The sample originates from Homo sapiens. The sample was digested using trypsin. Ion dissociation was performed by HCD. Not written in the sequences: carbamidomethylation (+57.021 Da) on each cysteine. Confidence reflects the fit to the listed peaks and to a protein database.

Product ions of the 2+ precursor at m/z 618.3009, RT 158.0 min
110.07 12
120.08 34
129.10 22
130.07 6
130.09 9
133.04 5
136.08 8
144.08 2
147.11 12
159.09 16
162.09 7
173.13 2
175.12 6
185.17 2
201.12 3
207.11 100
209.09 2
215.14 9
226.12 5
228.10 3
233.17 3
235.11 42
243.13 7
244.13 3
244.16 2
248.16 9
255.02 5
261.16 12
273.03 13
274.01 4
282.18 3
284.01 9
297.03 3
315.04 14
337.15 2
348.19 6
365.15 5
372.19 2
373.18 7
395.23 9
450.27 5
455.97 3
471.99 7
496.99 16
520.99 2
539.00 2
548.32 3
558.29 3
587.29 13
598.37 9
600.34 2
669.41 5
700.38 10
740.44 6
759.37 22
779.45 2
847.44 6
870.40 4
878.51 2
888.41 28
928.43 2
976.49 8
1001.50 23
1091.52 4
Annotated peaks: 147.11 is y1, 248.16 is y2, 395.23 is y3, 558.29 is y4, 759.37 is y6, 888.41 is y7, 1001.50 is y8, 235.11 is b2, 348.19 is b3, 129.10 is y1-H2O, 130.09 is y1-NH3, 870.40 is y7-H2O, 207.11 is a2, 215.14 is int. LE-CO, 243.13 is int. LE, 365.15 is int. SNY, 120.08 is imm. F, 136.08 is imm. Y
Likeliest peptide: SFLESNYFTK
Posterior probability: 99%
Molecular formula: C58H82N12O18; Precursor mass error: +0.2 ppm; Backbone bonds with an ion: 7 of 9; Protein match: Zinc finger C3H1 domain-containing protein (ZFC3H1, O60293); Position in protein: 1046-1055; Taxon: Homo sapiens; Precursor neutral mass: 1234.587 Da; Order taken from the database: S1-F2, S5-N6